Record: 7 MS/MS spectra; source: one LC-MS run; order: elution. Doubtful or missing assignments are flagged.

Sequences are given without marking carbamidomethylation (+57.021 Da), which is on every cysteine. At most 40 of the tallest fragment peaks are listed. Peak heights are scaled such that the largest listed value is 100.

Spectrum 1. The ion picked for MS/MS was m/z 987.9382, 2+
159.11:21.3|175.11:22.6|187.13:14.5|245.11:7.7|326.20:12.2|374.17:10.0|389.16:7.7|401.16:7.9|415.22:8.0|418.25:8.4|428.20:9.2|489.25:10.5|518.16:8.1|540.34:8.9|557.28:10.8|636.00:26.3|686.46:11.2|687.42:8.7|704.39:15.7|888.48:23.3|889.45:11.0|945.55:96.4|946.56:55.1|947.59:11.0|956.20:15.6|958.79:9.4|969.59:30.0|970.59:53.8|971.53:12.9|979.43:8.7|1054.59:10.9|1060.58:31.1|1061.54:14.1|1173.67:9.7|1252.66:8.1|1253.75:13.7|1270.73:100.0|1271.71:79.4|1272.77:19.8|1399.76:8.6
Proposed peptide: SVGSDEEPLDGPSSQANER selected as M+1 (very strong, 99%)
PTMs: none
Elemental formula: C78H124N24O36
Monoisotopic mass: 1972.8610 Da
Share of listed intensity explained: 71%
Protein match: GYF domain-containing protein (TGME49_311880, A0A125YI95)
Order not shown by the fragments: S1-V2, G3-E6, P12-Q15, N17-E18
Fragment assignments:
| m/z | ion |
|---|---|
| 159.11 | a2 |
| 175.11 | y1 |
| 187.13 | b2 |
| 401.16 | y3-17 |
| 418.25 | y3 |
| 428.20 | b5-18 |
| 489.25 | y4 |
| 557.28 | b6-18 |
| 636.00 | y12^2 |
| 686.46 | y6-18 or b7-18 |
| 704.39 | b7 or y6 |
| 888.48 | y8 |
| 889.45 | y8 isotope |
| 945.55 | y9 |
| 946.56 | y9 isotope |
| 1060.58 | y10 |
| 1061.54 | y10 isotope |
| 1173.67 | y11 |
| 1252.66 | b13-18 or y12-18 |
| 1253.75 | y12-17 |
| 1270.73 | y12 |
| 1271.71 | y12 isotope |
| 1399.76 | y13 |

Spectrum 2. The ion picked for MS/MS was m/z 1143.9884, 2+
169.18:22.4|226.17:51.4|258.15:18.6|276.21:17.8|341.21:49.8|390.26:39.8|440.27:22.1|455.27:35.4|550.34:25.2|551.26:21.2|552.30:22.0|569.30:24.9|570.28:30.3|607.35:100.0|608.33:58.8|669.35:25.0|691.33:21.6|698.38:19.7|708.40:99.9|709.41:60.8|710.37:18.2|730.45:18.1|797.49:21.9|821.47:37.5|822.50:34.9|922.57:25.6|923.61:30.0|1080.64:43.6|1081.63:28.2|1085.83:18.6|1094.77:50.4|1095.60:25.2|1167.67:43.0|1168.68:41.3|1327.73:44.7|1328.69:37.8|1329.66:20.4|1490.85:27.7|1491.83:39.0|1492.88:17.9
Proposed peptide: VPQDNN[Deamidated]QYCSGTTLTGCNEK (weak, 55%); else VPQDN[Deamidated]NQYCSGTTLTGCNEK (very weak, 35%)
The peaks do not settle the modification site.
Fragment assignments, taking the likeliest candidate:
| m/z | ion |
|---|---|
| 169.18 | a2 |
| 276.21 | y2 |
| 390.26 | y3 |
| 440.27 | b4 |
| 550.34 | y4 |
| 607.35 | y5 |
| 669.35 | b6 |
| 691.33 | y6-17 |
| 708.40 | y6 |
| 797.49 | b7 |
| 821.47 | y7 |
| 922.57 | y8 |
| 1080.64 | y10 |
| 1081.63 | y10 isotope |
| 1085.83 | y19-18^2 |
| 1094.77 | y19^2 |
| 1167.67 | y11 |
| 1327.73 | y12 |
| 1328.69 | y12 isotope |
| 1490.85 | y13 |

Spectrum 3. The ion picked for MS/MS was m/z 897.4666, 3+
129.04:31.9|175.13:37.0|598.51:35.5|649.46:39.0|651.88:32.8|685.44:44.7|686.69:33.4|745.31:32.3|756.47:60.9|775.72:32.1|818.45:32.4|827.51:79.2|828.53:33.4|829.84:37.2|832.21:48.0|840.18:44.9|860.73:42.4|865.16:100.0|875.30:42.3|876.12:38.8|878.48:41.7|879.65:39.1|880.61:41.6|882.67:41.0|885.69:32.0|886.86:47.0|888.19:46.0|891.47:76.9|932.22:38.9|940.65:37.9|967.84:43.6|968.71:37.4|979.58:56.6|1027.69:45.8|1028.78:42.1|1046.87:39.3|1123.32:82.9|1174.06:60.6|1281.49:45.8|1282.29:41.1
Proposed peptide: KSQTPERPQHLSCLSLAASPASAPR selected as M+1 (strong, 95%)
PTMs: only the fixed ones
Elemental formula: C113H189N37O37S
Monoisotopic mass: 2688.3766 Da
Share of listed intensity explained: 46%
Protein match: Transmembrane protein (TGME49_239610, A0A125YFL5)
Order not shown by the fragments: S2-T4, P5-L11, S12-C13, L16-A17, P20-P24
Fragment assignments:
| m/z | ion |
|---|---|
| 175.13 | y1 |
| 598.51 | y6 |
| 651.88 | b11^2 |
| 685.44 | y7 |
| 756.47 | y8 |
| 775.72 | b13^2 |
| 827.51 | y9 or b7 |
| 832.21 | b14^2 |
| 891.47 | p-18^3 |
| 932.22 | y18^2 or b16^2 |
| 940.65 | y10 |
| 967.84 | b17^2 |
| 1027.69 | y11 |
| 1046.87 | b19^2 |
| 1123.32 | y21^2 |
| 1174.06 | b22^2 or y22^2 |
| 1281.49 | y24^2 |

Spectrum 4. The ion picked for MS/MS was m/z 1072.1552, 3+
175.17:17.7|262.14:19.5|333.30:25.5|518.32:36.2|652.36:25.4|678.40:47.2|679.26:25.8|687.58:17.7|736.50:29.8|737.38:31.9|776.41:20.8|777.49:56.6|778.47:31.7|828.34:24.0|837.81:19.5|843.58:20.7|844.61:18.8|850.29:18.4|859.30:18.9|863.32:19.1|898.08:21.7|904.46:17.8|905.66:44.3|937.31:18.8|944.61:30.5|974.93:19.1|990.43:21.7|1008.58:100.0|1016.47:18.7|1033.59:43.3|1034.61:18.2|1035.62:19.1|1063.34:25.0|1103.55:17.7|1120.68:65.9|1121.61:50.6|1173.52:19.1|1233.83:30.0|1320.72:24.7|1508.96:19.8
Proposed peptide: SCASQNQSGIAQASVESSTSLSQQVCGQASR selected as M+1 (strong, 90%)
PTMs: only the fixed ones
Elemental formula: C124H209N43O53S2
Monoisotopic mass: 3212.4422 Da
Share of listed intensity explained: 58%
Protein match: Uncharacterized protein (TGME49_246950, A0A125YMK0)
Order not shown by the fragments: S1-Q7, S8-S17, S18-T19, G27-Q28
Fragment assignments:
| m/z | ion |
|---|---|
| 175.17 | y1 |
| 262.14 | y2 |
| 333.30 | y3 |
| 518.32 | y5 |
| 678.40 | y6 |
| 679.26 | y6 isotope |
| 736.50 | b15-18^2 |
| 776.41 | b7 |
| 777.49 | y7 |
| 778.47 | y7 isotope |
| 863.32 | y16^2 or b8 |
| 905.66 | y8 |
| 1016.47 | b10-17 or y9-17 |
| 1033.59 | y9 |
| 1034.61 | y9 isotope |
| 1103.55 | y10-17 |
| 1120.68 | y10 |
| 1121.61 | y10 isotope |
| 1233.83 | y11 |
| 1320.72 | y12 |
| 1508.96 | y14 |

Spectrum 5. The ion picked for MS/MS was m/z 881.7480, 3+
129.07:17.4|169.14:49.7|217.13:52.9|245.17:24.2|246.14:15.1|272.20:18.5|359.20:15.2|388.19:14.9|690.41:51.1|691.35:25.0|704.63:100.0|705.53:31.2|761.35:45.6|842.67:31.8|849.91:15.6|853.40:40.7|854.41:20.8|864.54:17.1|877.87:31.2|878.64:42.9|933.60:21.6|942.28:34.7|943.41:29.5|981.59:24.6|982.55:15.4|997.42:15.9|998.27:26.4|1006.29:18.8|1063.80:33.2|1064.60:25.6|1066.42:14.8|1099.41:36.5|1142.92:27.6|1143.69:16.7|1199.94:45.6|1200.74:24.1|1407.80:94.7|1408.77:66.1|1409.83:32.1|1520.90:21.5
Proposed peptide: LMNSADQQAYLPETVKYPCEER selected as M+1 (strong, 95%)
PTMs: only the fixed ones
Elemental formula: C113H176N30O39S2
Monoisotopic mass: 2641.2152 Da
Share of listed intensity explained: 68%
Protein match: Uncharacterized protein (TGME49_266630, A0A125YLZ6)
Order not shown by the fragments: L1-M2, P12-V15, P18-R22
Fragment assignments:
| m/z | ion |
|---|---|
| 217.13 | a2 or y3^2 |
| 245.17 | b2 |
| 359.20 | b3 |
| 690.41 | y5 |
| 691.35 | y5 isotope |
| 704.63 | y11^2 |
| 761.35 | y12^2 |
| 842.67 | y13^2 |
| 853.40 | y6 |
| 854.41 | y6 isotope |
| 877.87 | y14^2 |
| 942.28 | y15^2 |
| 981.59 | y7 |
| 982.55 | y7 isotope |
| 997.42 | y16-18^2 or y16-17^2 |
| 1006.29 | y16^2 |
| 1063.80 | y17^2 |
| 1099.41 | y18^2 |
| 1142.92 | y19^2 |
| 1199.94 | y20^2 |
| 1407.80 | y11 |
| 1408.77 | y11 isotope |
| 1520.90 | y12 |

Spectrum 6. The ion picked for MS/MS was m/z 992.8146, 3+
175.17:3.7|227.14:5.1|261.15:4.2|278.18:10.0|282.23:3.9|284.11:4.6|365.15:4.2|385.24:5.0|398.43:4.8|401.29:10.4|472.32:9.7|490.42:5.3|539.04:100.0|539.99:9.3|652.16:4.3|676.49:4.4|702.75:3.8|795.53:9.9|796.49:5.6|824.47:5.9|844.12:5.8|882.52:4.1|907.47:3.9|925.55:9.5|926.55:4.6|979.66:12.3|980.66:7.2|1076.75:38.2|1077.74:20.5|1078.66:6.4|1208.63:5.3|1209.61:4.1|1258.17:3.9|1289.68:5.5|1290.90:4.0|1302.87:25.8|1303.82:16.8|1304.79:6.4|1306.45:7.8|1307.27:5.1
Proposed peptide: NYSPPPSSQTETPADTPEPPSPLLAPER selected as M+1 (strong, 90%)
PTMs: none
Elemental formula: C130H199N33O47
Monoisotopic mass: 2974.4196 Da
Share of listed intensity explained: 77%
Protein match: Uncharacterized protein (TGME49_227000, S8F125)
Order not shown by the fragments: N1-Y2, P4-T12, P13-T16, P17-E18, P22-L24, P26-E27
Fragment assignments:
| m/z | ion |
|---|---|
| 175.17 | y1 |
| 261.15 | b2-17 |
| 278.18 | b2 |
| 365.15 | b3 |
| 398.43 | y7^2 |
| 401.29 | y3 |
| 472.32 | y4 |
| 490.42 | y9^2 |
| 539.04 | y10^2 |
| 652.16 | y12^2 |
| 795.53 | y7 |
| 796.49 | y7 isotope |
| 844.12 | y16^2 |
| 882.52 | y8 |
| 979.66 | y9 |
| 980.66 | y9 isotope |
| 1076.75 | y10 |
| 1077.74 | y10 isotope |
| 1289.68 | b12 |
| 1302.87 | y12 |
| 1303.82 | y12 isotope |
| 1306.45 | y25^2 |

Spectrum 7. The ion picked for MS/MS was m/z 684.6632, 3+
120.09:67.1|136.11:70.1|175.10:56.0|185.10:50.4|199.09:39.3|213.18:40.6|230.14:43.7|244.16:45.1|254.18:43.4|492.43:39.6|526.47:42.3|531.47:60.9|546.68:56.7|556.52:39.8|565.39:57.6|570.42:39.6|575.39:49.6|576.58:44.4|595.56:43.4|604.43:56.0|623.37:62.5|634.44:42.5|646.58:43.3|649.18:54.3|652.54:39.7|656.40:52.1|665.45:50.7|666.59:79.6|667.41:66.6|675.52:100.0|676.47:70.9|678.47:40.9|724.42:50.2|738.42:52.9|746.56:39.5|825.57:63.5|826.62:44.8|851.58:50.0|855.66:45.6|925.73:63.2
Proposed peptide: DNYAASPSPSPILYDDLGR selected as M+1 (strong, 90%)
PTMs: none
Elemental formula: C90H135N23O32
Monoisotopic mass: 2049.9643 Da
Share of listed intensity explained: 23%
Protein match: DnaJ domain-containing protein (TGME49_273630, S8F231)
Order not shown by the fragments: D1-N2, Y3-S8, P9-S10, P11-I12, D15-G18
Fragment assignments:
| m/z | ion |
|---|---|
| 136.11 | Imm-Y |
| 175.10 | y1 |
| 230.14 | b2 |
| 531.47 | y9^2 |
| 575.39 | y5 |
| 623.37 | y11^2 |
| 678.47 | p-18^3 |
| 738.42 | y6 |
| 851.58 | y7 |

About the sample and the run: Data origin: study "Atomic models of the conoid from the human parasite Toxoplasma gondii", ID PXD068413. Taxonomy: Toxoplasma gondii. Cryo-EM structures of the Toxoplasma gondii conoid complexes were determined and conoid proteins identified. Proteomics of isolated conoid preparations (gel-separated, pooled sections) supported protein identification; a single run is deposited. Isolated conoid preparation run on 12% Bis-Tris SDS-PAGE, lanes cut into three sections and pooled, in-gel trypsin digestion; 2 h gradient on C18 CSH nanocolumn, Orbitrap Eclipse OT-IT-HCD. Proteins were subjected to digestion with trypsin. Spectrometer: Orbitrap Eclipse. Fragment masses are of low resolution, good to about 0.5 m/z.